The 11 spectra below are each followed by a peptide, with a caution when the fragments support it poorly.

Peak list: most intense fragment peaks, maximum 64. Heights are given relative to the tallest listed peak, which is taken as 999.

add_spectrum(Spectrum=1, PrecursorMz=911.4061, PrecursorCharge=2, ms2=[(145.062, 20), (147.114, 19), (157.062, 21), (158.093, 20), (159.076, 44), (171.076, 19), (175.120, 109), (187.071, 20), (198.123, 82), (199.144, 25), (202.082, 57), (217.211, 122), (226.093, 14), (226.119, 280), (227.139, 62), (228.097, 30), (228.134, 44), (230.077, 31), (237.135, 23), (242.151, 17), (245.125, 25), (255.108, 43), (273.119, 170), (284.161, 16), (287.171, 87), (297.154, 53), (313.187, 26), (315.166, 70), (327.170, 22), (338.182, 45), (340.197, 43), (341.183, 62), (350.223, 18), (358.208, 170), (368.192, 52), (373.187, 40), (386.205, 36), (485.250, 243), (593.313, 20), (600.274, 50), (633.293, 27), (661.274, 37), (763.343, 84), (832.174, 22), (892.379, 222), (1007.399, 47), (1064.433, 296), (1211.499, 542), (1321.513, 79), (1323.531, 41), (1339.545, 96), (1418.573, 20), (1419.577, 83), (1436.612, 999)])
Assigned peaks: 145.06 is internal SG, 158.09 is y1-NH3, 159.08 is b2, 175.12 is y1, 198.12 is internal PQ-CO, 202.08 is internal SGG, 226.12 is internal PQ, 228.13 is internal GGL, 245.13 is a4, 255.11 is b4-H2O, 273.12 is b4, 315.17 is internal SGGL, 338.18 is y2, 358.21 is a5, 368.19 is b5-H2O, 373.19 is internal PQF, 386.21 is b5, 485.25 is y3, 593.31 is b7-H2O, 600.27 is y4, 661.27 is y10-H2O^2+, 763.34 is y5, 892.38 is y6, 1007.40 is y7, 1064.43 is y8, 1211.50 is y9, 1339.55 is y10, 1419.58 is y11-NH3, 1436.61 is y11
Candidates:
  ASGGLPQFGDEYDFYR (secure)

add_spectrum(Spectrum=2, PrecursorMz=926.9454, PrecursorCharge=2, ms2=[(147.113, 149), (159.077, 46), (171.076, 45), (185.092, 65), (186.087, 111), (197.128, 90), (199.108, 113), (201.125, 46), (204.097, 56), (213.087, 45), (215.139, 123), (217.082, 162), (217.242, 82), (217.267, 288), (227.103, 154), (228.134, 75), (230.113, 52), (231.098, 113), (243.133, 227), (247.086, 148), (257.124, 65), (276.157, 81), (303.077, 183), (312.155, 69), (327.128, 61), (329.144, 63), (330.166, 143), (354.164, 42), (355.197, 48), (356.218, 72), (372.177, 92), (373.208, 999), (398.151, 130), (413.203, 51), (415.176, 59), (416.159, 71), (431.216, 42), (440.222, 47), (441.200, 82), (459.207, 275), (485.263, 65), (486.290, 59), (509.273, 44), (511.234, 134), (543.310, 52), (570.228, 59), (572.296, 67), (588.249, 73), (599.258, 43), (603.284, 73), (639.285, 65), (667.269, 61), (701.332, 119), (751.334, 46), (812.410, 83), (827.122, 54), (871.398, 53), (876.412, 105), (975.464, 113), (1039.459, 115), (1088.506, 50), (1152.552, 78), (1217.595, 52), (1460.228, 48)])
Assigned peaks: 147.11 is y1, 199.11 is internal PE-CO, 215.14 is internal IE-CO, 217.08 is b2, 227.10 is internal PE, 243.13 is internal IE, 276.16 is y2, 312.16 is b3-H2O, 330.17 is b3, 354.16 is internal ELE-H2O, 355.20 is y3-H2O, 356.22 is internal IEL, 372.18 is internal ELE, 373.21 is y3, 431.22 is a4, 441.20 is b4-H2O, 459.21 is b4, 485.26 is internal IELE, 486.29 is y4, 511.23 is y9-H2O^2+, 543.31 is y5, 572.30 is b5, 701.33 is b6, 812.41 is y8-CH4SO, 876.41 is y8, 1039.46 is y9, 1152.55 is y10, 1217.60 is y11-CH4SO
Candidates:
  TDIELEIYGM[Oxidation]EGIPEK (secure)

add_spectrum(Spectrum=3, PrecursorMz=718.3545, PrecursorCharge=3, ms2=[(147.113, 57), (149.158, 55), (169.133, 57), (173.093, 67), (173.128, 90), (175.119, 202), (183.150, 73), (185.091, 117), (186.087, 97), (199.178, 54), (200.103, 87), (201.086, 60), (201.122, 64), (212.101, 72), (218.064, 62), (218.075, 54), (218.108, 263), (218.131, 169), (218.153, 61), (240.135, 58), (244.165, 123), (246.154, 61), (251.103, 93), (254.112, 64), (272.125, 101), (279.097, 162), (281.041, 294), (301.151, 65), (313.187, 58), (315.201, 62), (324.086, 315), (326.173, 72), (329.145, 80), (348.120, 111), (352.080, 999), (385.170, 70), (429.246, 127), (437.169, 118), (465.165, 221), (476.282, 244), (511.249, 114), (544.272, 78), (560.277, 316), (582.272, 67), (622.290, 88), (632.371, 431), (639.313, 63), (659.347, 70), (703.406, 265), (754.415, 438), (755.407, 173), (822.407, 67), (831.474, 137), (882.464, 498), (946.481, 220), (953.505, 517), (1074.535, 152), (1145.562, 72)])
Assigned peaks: 175.12 is y1, 301.15 is a4, 329.15 is b4, 476.28 is y4, 632.37 is y6, 703.41 is y7, 831.47 is y8, 946.48 is y9, 1074.54 is y10
Candidates:
  GSPSSYTVQTAQDQAGVTSIR (probable)

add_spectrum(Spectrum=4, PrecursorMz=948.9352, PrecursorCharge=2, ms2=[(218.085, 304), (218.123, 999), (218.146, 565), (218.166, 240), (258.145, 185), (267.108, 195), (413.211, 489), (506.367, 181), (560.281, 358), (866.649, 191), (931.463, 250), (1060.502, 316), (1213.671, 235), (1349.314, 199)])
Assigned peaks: 258.15 is y2-H2O, 413.21 is y3, 560.28 is y4, 931.46 is y8, 1060.50 is y9
Candidates:
  VSM[Oxidation]SSSEIEGNVTFHEK (probable)

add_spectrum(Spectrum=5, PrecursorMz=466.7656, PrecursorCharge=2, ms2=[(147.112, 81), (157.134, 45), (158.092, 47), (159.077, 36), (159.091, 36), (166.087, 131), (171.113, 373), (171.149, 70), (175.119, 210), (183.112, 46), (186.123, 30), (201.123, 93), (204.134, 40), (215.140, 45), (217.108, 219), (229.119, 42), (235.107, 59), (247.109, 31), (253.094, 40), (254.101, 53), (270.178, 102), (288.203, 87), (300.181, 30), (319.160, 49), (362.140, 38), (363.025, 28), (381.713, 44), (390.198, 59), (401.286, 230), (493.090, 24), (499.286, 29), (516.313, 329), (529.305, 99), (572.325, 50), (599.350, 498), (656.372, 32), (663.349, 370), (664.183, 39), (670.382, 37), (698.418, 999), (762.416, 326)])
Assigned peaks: 158.09 is y1-NH3, 171.11 is b2, 175.12 is y1, 201.12 is internal DL-CO, 229.12 is internal DL, 247.11 is internal VM[Oxidation], 270.18 is b3, 288.20 is y2, 362.14 is internal VM[Oxidation]D, 381.71 is y6^2+, 401.29 is y3, 499.29 is y4-NH3, 516.31 is y4, 599.35 is y5-CH4SO, 663.35 is y5, 698.42 is y6-CH4SO, 762.42 is y6
Candidates:
  AVVM[Oxidation]DLLR (secure)

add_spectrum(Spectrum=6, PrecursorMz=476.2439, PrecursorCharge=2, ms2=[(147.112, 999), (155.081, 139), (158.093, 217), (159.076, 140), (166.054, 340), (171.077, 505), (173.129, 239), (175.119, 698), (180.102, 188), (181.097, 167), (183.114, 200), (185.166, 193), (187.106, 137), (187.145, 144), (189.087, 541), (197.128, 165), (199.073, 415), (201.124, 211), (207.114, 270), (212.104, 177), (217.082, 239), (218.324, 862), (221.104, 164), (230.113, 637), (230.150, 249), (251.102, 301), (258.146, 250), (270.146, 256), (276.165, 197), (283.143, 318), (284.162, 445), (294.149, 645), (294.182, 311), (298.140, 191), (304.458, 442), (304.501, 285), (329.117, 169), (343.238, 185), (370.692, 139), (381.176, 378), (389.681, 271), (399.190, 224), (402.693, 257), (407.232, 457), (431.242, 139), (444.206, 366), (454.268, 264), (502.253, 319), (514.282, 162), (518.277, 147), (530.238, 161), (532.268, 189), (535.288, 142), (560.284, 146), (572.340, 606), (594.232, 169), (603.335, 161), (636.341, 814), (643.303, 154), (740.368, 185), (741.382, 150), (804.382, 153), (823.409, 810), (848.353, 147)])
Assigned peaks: 147.11 is y1, 189.09 is a2, 199.07 is b2-H2O, 217.08 is b2, 230.15 is y2-CH4SO, 294.15 is y2, 298.14 is b3-H2O, 399.19 is b4-H2O, 407.23 is y3, 535.29 is y4, 572.34 is y5-CH4SO, 636.34 is y5, 741.38 is b7-CH4SO
Candidates:
  ESVTQIM[Oxidation]K (secure)

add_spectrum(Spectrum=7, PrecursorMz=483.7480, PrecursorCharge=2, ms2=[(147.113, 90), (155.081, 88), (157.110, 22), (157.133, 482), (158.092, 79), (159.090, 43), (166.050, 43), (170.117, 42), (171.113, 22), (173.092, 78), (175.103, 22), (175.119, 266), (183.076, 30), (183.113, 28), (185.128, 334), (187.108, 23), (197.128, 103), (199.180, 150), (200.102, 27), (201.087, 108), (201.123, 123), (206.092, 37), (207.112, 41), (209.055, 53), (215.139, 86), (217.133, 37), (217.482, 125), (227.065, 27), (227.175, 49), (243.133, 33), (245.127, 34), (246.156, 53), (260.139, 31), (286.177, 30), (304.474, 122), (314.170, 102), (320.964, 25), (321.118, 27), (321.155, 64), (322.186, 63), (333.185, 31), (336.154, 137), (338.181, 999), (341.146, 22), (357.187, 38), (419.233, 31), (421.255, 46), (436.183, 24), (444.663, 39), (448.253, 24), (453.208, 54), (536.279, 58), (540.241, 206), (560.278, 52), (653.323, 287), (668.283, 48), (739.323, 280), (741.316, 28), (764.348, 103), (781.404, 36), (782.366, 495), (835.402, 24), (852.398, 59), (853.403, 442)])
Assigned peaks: 157.11 is y1-H2O, 157.13 is a2, 158.09 is y1-NH3, 173.09 is internal AE-CO, 175.12 is y1, 183.08 is internal AE-H2O, 183.11 is internal LS-H2O, 185.13 is b2, 201.09 is internal AE, 201.12 is internal LS, 215.14 is internal EL-CO, 243.13 is internal EL, 286.18 is a3, 314.17 is b3, 321.16 is y2-NH3, 338.18 is y2, 436.18 is y3-NH3, 453.21 is y3, 540.24 is y4, 653.32 is y5, 782.37 is y6, 853.40 is y7
Candidates:
  LAELSDYR (secure)

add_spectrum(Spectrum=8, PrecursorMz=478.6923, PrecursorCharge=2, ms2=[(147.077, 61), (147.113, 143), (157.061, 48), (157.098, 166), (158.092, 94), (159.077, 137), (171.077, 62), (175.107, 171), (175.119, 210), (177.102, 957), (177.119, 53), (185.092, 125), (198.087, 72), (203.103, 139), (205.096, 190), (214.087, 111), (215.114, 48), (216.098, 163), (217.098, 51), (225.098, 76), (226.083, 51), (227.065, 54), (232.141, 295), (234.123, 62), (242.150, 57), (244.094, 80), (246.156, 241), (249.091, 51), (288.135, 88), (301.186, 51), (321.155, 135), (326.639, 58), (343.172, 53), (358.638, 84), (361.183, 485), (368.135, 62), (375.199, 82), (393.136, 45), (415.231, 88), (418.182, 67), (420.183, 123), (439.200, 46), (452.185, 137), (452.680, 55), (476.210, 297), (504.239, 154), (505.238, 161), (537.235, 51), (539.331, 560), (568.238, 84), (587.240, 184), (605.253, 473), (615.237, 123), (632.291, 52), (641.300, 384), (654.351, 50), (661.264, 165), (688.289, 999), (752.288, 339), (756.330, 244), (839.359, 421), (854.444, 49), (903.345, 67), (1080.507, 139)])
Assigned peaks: 158.09 is y1-NH3, 175.12 is y1, 177.10 is a2, 205.10 is b2, 215.11 is y2-NH3, 232.14 is y2, 288.14 is b3-CH4SO, 343.17 is y3-H2O, 361.18 is y3, 368.14 is y6-NH3^2+, 476.21 is y4, 587.24 is y5-H2O, 605.25 is y5, 688.29 is y6-CH4SO, 752.29 is y6
Candidates:
  GFM[Oxidation]EDEGR (secure)

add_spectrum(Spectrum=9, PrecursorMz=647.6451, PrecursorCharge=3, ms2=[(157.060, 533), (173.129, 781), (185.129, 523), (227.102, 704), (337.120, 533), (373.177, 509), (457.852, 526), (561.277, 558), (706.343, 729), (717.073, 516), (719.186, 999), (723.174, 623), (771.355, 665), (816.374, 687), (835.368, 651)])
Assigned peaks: 173.13 is a2, 706.34 is y12^2+, 816.37 is b8
Candidates:
  LSEEASQALIEAYVDM[Oxidation]R (uncertain)

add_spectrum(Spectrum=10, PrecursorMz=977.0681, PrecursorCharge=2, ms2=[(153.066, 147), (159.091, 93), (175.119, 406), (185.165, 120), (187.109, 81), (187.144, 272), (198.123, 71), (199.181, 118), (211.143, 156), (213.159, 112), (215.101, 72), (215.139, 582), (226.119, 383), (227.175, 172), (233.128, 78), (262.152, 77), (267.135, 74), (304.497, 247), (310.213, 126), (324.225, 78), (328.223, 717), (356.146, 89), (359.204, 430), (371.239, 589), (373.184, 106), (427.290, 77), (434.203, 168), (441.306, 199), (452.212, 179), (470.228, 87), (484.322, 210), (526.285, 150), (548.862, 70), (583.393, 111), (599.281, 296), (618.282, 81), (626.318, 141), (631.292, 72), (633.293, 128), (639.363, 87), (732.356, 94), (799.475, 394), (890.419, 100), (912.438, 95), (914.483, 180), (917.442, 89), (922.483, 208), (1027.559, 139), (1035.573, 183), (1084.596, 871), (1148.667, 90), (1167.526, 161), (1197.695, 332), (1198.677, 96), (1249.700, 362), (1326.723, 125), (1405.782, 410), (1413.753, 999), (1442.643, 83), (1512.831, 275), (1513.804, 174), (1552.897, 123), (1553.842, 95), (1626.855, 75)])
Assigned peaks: 175.12 is y1, 185.17 is internal LV-CO, 187.11 is internal VS, 187.14 is a2, 199.18 is internal LL-CO, 211.14 is internal LP, 213.16 is internal LV, 215.14 is b2, 227.18 is internal LL, 310.21 is b3-H2O, 328.22 is b3, 371.24 is y3, 441.31 is b4, 484.32 is y4, 583.39 is y5, 914.48 is y8, 1084.60 is y10, 1326.72 is y12, 1413.75 is y13, 1512.83 is y14
Candidates:
  TLLLVSELGLDSEVLPVR (secure)

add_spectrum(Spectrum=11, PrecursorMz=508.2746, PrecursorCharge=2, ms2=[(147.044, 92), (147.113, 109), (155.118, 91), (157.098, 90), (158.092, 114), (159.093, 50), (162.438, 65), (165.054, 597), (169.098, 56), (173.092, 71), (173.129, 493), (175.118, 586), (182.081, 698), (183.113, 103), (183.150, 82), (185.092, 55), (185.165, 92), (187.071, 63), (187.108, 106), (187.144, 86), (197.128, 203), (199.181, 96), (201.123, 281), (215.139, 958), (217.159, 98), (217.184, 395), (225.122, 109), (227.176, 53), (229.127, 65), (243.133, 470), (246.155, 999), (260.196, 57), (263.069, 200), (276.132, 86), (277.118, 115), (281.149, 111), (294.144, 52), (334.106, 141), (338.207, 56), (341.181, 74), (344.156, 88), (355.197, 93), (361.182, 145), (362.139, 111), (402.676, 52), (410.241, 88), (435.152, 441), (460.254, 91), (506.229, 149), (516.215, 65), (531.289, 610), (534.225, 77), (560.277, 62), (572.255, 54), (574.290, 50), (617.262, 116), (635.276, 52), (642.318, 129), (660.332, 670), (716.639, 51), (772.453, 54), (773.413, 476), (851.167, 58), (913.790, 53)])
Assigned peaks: 158.09 is y1-NH3, 175.12 is y1, 187.07 is internal DA, 199.18 is internal LL-CO, 215.14 is a2, 225.12 is b2-H2O, 227.18 is internal LL, 229.13 is y2-NH3, 243.13 is b2, 246.16 is y2, 338.21 is b3-H2O, 344.16 is y3-NH3, 361.18 is y3, 460.25 is y4, 531.29 is y5, 642.32 is y6-H2O, 660.33 is y6, 773.41 is y7
Candidates:
  ELLEAVDAR (secure)

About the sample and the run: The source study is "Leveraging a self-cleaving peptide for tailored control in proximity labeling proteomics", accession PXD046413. The sample was prepared from Homo sapiens. Protease used: trypsin. Mass spectrometer used: Q Exactive HF. Note that fragments of known charge are reported as if singly charged.